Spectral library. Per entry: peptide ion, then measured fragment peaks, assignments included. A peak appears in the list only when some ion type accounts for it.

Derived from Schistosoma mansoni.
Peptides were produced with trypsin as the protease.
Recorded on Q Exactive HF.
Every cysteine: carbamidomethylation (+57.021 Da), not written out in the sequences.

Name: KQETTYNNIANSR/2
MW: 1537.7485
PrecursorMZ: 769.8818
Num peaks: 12
175.119 34 y1
239.151 70 b2-H2O
240.134 57 b2-NH3
257.160 65 b2
447.231 84 y4
674.352 48 y6
788.397 75 y7
951.466 186 y8
1052.514 228 y9
1153.557 422 y10
1282.598 999 y11
1410.655 306 y12
Conf.: high, 99%